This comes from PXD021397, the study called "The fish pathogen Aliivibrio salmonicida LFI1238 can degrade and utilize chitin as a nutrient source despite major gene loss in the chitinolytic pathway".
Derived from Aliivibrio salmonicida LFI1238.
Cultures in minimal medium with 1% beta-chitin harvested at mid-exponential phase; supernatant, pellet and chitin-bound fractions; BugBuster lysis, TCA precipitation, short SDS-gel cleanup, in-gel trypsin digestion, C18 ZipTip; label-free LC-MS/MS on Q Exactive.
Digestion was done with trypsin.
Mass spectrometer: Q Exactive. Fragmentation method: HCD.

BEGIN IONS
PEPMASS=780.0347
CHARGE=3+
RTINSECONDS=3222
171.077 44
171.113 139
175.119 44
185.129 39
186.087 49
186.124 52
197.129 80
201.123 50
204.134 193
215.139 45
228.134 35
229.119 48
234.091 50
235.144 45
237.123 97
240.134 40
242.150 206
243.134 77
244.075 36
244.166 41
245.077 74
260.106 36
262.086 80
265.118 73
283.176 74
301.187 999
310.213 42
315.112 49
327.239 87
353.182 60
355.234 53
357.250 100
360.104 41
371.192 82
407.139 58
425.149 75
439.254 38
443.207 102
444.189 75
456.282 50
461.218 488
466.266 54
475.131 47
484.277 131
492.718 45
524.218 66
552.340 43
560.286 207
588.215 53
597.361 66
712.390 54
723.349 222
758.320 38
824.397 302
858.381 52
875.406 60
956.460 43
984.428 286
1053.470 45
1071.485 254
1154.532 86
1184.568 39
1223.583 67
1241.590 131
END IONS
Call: LGALELDEDDLGLC(cam)TYVC(cam)PGK
Match confidence: 99%
Mods: carbamidomethylation on C14 and carbamidomethylation on C18 | Share of listed intensity explained: 87% | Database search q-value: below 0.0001 | Protein: Na(+)-translocating NADH-quinone reductase subunit A (nqrA, B6EIC3) | Taxon: Aliivibrio salmonicida | Precursor neutral mass: 2337.082 Da | Order not fixed by the main ion series: L1-G2, E8-D9, G20-K21
Peak identities:
301.187  y3
461.218  y4
824.397  y7
984.428  y8
1071.485  b10
723.349  y6
560.286  y5
242.150  b3
204.134  y2
171.113  b2
484.277  b5
1241.590  b12
443.207  y4-H2O
237.123  TY-CO internal
327.239  a4
1154.532  y10
371.192  GALE internal
262.086  C(cam)T internal
243.134  LE internal
444.189  y4-NH3
425.149  C(cam)TY internal
245.077  DE internal
283.176  y3-H2O
265.118  TY internal
1223.583  b12-H2O
597.361  b6
524.218  C(cam)TYV internal
407.139  C(cam)TY-H2O internal
466.266  b5-H2O
712.390  b7
355.234  b4
186.124  y2-H2O
234.091  C(cam)T-CO internal
456.282  a5
201.123  LD-CO internal
315.112  C(cam)PG internal
229.119  LD internal
475.131  DEDD internal
215.139  LE-CO internal
1053.470  b10-H2O
492.718  y8++
956.460  b9
360.104  DED internal
1184.568  b11
185.129  AL internal
260.106  VC(cam) internal
244.075  C(cam)T-H2O internal